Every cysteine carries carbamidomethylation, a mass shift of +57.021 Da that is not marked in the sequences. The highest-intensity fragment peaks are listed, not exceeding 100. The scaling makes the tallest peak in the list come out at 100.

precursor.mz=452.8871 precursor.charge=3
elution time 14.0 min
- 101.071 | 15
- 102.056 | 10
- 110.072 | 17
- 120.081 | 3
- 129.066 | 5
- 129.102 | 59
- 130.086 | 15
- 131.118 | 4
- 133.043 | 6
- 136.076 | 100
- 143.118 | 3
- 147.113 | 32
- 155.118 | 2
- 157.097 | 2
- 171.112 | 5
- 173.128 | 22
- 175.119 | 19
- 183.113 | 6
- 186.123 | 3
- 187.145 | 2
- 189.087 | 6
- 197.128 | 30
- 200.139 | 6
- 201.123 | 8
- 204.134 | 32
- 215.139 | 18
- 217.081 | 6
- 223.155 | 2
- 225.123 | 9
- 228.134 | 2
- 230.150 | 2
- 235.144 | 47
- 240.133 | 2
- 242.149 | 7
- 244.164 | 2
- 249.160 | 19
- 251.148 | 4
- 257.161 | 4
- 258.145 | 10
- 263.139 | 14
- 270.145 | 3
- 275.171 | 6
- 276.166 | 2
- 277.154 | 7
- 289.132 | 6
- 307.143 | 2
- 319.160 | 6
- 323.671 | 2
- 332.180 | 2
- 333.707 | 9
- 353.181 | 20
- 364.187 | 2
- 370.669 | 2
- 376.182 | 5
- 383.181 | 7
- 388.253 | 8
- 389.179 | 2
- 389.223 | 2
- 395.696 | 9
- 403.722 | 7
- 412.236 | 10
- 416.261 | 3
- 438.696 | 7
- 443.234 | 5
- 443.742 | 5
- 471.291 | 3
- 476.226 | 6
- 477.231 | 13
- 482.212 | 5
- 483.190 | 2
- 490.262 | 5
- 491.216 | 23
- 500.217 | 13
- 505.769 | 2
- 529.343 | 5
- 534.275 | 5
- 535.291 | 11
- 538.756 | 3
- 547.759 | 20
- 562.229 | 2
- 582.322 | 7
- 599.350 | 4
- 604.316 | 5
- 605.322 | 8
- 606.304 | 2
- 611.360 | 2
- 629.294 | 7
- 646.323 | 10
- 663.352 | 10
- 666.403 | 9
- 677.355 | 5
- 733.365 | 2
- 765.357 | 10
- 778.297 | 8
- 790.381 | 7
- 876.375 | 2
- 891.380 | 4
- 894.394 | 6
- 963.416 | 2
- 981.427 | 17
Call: VYLSECKTGN[+0.9840]GK
Confidence in the match: 0.99
Calculated mass: 1355.6391 Da | Precursor mass error: +0.3 ppm | Cleavages seen: 11 of 11 | Organism: Homo sapiens | Measured neutral mass: 1355.639 Da | Order taken from the database: none
Fragment matches: immonium E = 102.056, y1-H2O = 129.102, y1-NH3 = 130.086, immonium C(cam) = 133.043, immonium Y = 136.076, y1 = 147.113, int(LS-CO) = 173.128, int(LS-H2O) = 183.113, y2-H2O = 186.123, int(SE-CO) = 189.087, int(LS) = 201.123, y2 = 204.134, int(SE) = 217.081, int(KT) = 230.150, a2 = 235.144, int(YL-CO) = 249.160, b2 = 263.139, int(YL) = 277.154, int(CK) = 289.132, y3 = 319.160, int(YLS) = 364.187, y4 = 376.182, y7²⁺ = 383.181, y8-H2O²⁺ = 438.696, y5 = 477.231, y9-H2O²⁺ = 482.212, y9²⁺ = 491.216, y10-H2O²⁺ = 538.756, y10²⁺ = 547.759, y6 = 605.322, y11²⁺ = 629.294, y7 = 765.357, y8-H2O = 876.375, y8 = 894.394, y9-H2O = 963.416, y9 = 981.427

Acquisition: Sample organism: Homo sapiens. Conditions of this sample: material: ejaculated spermatozoa. The digest was prepared with trypsin. MS2 fragmentation method: HCD.